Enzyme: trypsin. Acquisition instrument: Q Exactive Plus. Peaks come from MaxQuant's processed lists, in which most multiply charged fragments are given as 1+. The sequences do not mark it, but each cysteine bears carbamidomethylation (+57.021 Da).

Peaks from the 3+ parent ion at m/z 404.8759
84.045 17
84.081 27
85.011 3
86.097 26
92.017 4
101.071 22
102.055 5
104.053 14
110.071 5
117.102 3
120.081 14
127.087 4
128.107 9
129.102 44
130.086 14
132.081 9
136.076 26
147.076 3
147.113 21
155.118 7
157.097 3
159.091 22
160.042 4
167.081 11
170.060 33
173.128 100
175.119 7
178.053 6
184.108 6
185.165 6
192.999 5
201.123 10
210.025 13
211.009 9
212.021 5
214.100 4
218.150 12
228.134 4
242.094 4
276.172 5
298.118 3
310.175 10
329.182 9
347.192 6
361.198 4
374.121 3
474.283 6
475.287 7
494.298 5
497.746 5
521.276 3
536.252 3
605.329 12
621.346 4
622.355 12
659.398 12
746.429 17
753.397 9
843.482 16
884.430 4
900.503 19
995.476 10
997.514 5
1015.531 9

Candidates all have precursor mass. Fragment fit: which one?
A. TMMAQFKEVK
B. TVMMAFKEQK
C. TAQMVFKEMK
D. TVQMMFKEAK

Choice D (TVQMMFKEAK). Ion matches (b and y): 1 for A, 2 for B, 1 for C and 10 for D.

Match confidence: very strong, 99%
What each peak is: 84.045 = imm E-H2O | 84.081 = imm K-NH3 | 101.071 = imm Q | 102.055 = imm E | 104.053 = imm M | 120.081 = imm F | 129.102 = y1-H2O | 130.086 = y1-NH3 | 147.113 = y1 | 173.128 = a2 | 201.123 = b2 | 218.150 = y2 | 329.182 = b3 | 347.192 = y3 | 475.287 = y4 | 497.746 = y8-H2O++ | 536.252 = int. MFKE | 605.329 = y5-NH3 | 622.355 = y5 | 753.397 = y6 | 884.430 = y7 | 995.476 = b8